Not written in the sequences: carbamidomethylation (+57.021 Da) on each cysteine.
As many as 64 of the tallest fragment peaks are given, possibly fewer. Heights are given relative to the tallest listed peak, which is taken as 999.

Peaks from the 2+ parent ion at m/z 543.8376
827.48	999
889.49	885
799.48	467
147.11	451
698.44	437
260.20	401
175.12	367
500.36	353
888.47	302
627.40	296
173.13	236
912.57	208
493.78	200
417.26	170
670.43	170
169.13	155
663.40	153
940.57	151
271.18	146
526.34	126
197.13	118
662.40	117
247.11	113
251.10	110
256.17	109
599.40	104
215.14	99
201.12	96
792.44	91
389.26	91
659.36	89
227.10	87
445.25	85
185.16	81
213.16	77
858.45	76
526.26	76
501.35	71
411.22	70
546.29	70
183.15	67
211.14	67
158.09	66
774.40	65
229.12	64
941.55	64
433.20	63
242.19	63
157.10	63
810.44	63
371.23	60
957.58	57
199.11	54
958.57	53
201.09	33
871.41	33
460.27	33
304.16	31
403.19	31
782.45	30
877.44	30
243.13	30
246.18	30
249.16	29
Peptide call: RFIPLAELK
Confidence: 0.99
Modifications: none
Formula: C52H87N13O12
Precursor error: +0.9 ppm
Cleavages seen: 5 of 8
Protein: Thymocyte nuclear protein 1 (THYN1, Q9P016)
Measured neutral mass: 1085.661 Da
Order not fixed by the main ion series: R1-I3, P4-L5
Labelled peaks: 147.11 is y1, 242.19 is y2-H2O, 260.20 is y2, 371.23 is y3-H2O, 389.26 is a3, 411.22 is int(PLAE), 417.26 is b3, 460.27 is y4, 599.40 is a5, 627.40 is b5, 698.44 is b6, 799.48 is a7, 827.48 is b7, 912.57 is a8, 940.57 is b8

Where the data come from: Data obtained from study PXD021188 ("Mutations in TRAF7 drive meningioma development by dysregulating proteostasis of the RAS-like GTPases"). Origin (species): Homo sapiens. Sample details: material: primary meningeal cells; extract: tryptic digest, total proteome. Digestion enzyme: trypsin. Measured on Q Exactive HF.